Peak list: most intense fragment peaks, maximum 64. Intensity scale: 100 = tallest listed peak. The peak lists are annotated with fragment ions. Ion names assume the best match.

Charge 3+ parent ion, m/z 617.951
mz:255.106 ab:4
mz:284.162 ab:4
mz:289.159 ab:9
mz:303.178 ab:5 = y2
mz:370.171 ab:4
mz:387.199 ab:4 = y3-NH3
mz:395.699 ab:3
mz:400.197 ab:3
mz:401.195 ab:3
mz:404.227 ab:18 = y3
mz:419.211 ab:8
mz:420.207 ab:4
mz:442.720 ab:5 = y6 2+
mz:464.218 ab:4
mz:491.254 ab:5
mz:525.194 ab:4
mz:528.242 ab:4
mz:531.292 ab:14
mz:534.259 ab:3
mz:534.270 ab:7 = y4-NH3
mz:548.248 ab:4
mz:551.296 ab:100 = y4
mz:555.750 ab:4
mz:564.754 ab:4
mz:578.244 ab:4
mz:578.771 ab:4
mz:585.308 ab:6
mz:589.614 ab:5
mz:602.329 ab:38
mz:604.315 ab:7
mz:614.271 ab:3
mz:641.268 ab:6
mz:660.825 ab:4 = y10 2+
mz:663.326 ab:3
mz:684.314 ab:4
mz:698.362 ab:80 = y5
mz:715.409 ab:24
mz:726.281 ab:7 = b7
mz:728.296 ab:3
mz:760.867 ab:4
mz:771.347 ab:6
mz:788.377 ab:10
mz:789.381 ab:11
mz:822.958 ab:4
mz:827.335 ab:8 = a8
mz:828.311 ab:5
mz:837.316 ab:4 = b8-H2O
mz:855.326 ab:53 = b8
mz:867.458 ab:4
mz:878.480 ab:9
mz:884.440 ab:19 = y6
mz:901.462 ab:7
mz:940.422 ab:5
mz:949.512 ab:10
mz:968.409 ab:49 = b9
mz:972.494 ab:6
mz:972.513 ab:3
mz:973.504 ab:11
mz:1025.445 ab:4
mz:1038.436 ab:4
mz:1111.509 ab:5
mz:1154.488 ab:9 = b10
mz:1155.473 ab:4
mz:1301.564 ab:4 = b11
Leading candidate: (pyro)-QADSFHGELWFFTQR
Reliability: almost certain, 99%
Mods: cyclisation to pyroglutamate on the N-terminus
Elemental formula: C87H114N22O24
Matched intensity: 55%
Backbone bonds with an ion: 8 of 14
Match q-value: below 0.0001
Order not shown by the fragments: Q1-F5, H6-G7, Q14-R15
Probably mixed in: DKLNMWIAYLALENR (3+), giving y2 at 289.16, y4 at 531.29, y5 at 602.33, y6 at 715.41, b6 at 788.38, b7 at 901.46, y8 at 949.51, b8 at 972.49

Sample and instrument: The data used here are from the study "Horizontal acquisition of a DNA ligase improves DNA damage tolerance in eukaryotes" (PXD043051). In terms of species, the sample is from Adineta vaga. Sample details: material: whole animal soluble protein extract. Protease used: trypsin. Run on timsTOF Pro.